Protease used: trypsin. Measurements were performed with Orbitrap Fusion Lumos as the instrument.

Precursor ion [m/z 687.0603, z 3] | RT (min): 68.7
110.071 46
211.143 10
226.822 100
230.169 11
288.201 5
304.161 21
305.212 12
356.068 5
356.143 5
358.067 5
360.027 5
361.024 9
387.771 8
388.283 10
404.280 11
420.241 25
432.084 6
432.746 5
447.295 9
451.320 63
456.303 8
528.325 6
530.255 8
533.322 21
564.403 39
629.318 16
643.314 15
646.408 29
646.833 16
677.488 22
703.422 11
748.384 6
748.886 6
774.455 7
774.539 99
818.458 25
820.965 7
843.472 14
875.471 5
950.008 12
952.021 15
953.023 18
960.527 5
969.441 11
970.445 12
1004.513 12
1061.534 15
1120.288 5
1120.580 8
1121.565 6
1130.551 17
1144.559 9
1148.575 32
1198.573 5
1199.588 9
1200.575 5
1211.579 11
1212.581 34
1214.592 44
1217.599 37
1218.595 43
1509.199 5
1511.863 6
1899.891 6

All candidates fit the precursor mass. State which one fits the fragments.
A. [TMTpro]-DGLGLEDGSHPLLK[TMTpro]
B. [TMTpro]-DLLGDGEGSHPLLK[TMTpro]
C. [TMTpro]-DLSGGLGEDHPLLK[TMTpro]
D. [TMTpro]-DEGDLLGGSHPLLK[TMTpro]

(B)
Matched b and y fragment ions: 13 for A, 18 for B, 11 for C and 13 for D.

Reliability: 99%
Interpreted peaks:
* 110.07 = immonium H
* 211.14 = internal PL
* 305.21 = tag ion
* 387.77 = y4++
* 420.24 = b1
* 451.32 = y1
* 456.30 = y5++
* 528.33 = y7++
* 533.32 = b2
* 564.40 = y2
* 643.31 = b10++
* 646.41 = b3
* 677.49 = y3
* 703.42 = b4
* 748.38 = b12++
* 748.89 = b12++ iso1
* 774.54 = y4
* 818.46 = b5
* 875.47 = b6
* 1004.51 = b7
* 1061.53 = b8
* 1120.58 = a9
* 1130.55 = b9-H2O
* 1148.58 = b9